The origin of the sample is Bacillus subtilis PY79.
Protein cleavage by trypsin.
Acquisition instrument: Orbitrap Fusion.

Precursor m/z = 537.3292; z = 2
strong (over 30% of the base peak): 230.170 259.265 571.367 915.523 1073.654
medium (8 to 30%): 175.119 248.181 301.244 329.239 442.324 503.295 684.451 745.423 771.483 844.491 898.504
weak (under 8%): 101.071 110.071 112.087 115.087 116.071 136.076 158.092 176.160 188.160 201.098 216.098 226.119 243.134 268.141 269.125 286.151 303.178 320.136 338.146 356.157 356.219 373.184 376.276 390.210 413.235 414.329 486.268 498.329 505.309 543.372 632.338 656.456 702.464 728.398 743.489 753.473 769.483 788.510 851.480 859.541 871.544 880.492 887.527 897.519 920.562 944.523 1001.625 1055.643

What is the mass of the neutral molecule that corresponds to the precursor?
1072.644 Da, the result of (m/z minus 1.00728) times 2.

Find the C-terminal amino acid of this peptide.
R = arginine.

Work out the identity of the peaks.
[(175.119, "y(1)"), (303.178, "y(2)"), (390.210, "y(3)"), (503.295, "y(4)"), (632.338, "y(5)"), (745.423, "y(6)"), (329.239, "b(1)"), (442.324, "b(2)"), (571.367, "b(3)"), (684.451, "b(4)"), (771.483, "b(5)"), (158.092, "y(1)-17"), (286.151, "y(2)-17"), (373.184, "y(3)-17"), (486.268, "y(4)-17"), (728.398, "y(6)-17"), (753.473, "b(5)-18"), (301.244, "a(1)"), (414.329, "a(2)"), (543.372, "a(3)"), (656.456, "a(4)"), (743.489, "a(5)"), (1073.654, "precursor"), (356.219, "internal LEI"), (101.071, "Q immonium"), (112.087, "R-17 immonium"), (230.170, "intact tag")]

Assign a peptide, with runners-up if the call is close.
[+229.1629]-VLEISQR (very high)

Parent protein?
Leucine dehydrogenase (yqiT, P54531), residues 320 to 326.

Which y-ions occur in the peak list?
y1, y2, y3, y4, y5 and y6.

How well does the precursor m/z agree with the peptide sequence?
The m/z should be 537.3295 in theory, so the error is -0.5 ppm.